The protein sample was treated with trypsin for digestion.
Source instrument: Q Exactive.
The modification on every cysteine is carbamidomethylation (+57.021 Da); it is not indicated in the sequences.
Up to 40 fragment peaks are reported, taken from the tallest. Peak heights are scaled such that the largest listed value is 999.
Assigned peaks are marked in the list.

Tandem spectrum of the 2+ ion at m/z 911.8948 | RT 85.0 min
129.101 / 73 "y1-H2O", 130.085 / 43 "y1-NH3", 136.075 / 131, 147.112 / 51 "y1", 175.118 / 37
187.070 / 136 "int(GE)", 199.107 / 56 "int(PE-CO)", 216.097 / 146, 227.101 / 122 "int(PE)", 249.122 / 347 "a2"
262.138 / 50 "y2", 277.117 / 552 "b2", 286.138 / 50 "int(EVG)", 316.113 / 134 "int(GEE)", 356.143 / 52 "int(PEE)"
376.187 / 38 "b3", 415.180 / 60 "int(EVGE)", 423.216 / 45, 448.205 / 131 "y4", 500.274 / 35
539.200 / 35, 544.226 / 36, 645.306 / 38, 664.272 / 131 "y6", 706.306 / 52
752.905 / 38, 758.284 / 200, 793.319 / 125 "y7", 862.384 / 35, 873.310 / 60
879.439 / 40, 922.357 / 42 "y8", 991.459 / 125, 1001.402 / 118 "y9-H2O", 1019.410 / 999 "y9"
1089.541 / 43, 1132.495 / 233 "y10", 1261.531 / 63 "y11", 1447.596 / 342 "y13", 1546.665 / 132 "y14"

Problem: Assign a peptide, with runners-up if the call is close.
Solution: FEVGEELPEESEADDK 99%